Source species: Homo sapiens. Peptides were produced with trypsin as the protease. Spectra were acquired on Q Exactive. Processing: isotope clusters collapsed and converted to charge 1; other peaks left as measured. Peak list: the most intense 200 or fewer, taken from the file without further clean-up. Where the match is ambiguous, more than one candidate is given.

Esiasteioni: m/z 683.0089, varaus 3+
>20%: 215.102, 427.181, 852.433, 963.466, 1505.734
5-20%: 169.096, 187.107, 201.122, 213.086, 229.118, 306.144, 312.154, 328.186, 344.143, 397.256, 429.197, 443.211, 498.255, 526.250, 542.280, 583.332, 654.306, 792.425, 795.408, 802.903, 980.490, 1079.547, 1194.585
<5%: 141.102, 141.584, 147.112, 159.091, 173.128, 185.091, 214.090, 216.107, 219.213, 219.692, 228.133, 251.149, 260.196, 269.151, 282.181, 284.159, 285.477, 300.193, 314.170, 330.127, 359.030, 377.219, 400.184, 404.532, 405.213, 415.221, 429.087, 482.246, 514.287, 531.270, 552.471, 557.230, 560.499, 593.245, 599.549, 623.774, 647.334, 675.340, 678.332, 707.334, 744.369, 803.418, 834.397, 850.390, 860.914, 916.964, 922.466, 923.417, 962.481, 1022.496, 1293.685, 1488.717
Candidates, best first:
1) VDIDVPDVDVQGPDWHLK (confidence 0.99)
Modifications: none
Theoretical neutral mass: 2046.0058 Da
Error: -0.5 ppm
Intensity explained: 83%
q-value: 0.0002
Source protein: Neuroblast differentiation-associated protein AHNAK (AHNAK, Q09666)
Organism: Homo sapiens
Neutral mass: 2046.005 Da
Peak identities: 147.11 y1, 260.20 y2, 397.26 y3, 583.33 y4, 795.41 y6, 852.43 y7, 980.49 y8, 1194.59 y10, 647.33 y11^2, 1505.73 y13, 802.90 y14^2, 916.96 y16^2, 215.10 b2, 328.19 b3, 443.21 b4, 542.28 b5, 962.48 y8-H2O, 963.47 y8-NH3, 1488.72 y13-NH3, 744.37 y13-H2O^2, 187.11 a2, 300.19 a3, 514.29 a5, 185.09 int. PD-CO, 201.12 int. DI-CO, 213.09 int. PD, 228.13 int. VQ, 229.12 int. DI, 251.15 int. HL, 312.15 int. DVP, 314.17 int. VDV, 330.13 int. DVD, 344.14 int. DID, 400.18 int. DVQG, 427.18 int. DVPD, 429.20 int. DVDV, 526.25 int. PDVDV, 654.31 int. PDVDVQ, 159.09 W immonium, 214.09 int. PD iso1, 216.11 b2 iso1